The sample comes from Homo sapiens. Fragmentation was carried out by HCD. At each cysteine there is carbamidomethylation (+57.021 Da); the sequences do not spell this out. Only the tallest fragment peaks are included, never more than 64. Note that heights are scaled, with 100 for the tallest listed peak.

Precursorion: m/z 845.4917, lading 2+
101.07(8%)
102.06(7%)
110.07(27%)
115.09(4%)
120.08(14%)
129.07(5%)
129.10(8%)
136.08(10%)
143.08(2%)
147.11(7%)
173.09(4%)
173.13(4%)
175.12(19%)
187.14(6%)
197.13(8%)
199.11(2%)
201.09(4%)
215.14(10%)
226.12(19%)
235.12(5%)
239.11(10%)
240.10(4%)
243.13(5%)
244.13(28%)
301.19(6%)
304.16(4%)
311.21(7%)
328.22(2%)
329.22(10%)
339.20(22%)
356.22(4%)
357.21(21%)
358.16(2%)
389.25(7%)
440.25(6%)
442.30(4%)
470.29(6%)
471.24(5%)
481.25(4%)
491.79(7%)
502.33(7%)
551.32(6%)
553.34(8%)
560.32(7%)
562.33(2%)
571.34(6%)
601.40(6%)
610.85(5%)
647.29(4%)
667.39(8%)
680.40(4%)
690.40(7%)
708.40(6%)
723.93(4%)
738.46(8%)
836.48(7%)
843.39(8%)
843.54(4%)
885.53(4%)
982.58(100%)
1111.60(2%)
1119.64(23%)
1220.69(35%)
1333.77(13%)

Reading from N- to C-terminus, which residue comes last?
R, arginine.

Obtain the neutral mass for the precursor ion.
1688.969 Da, from (m/z − 1.00728) × 2.

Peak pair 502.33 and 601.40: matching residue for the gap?
That is a gap of 99.07, so it matches valine (V) (residue mass 99.07).

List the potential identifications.
AATLITHPFHVITLR, firm

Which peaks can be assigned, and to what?
175.12 y1+, 389.25 y3+, 502.33 y4+, 601.40 y5+, 738.46 y6+, 885.53 y7+, 982.58 y8+, 491.79 y8++, 1119.64 y9+, 560.32 y9++, 1220.69 y10+, 610.85 y10++, 1333.77 y11+, 667.39 y11++, 723.93 y12++, 143.08 b2+, 244.13 b3+, 357.21 b4+, 470.29 b5+, 571.34 b6+, 708.40 b7+, 551.32 y9-H2O++, 226.12 b3-H2O+, 339.20 b4-H2O+, 553.34 b6-H2O+, 115.09 a2+, 329.22 a4+, 442.30 a5+, 680.40 a7+, 173.09 int(AT), 187.14 int(TL-CO), 197.13 int(TL-H2O), 215.14 int(TL), 235.12 int(HP), 239.11 int(TH), 328.22 int(TLI), 481.25 int(PFHV), 110.07 immonium H, 120.08 immonium F

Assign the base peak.
At m/z 982.58 the ion is y8+, which denotes the last 8 residues (PFHVITLR), charge 1+.

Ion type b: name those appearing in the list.
b2, b3, b4, b5, b6 and b7.

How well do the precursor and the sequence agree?
Compared with the calculated m/z (845.4936), the error amounts to -2.2 ppm.

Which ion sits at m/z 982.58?
The peak at m/z 982.58 comes from y8+, that is, the last 8 residues (PFHVITLR), charge 1+.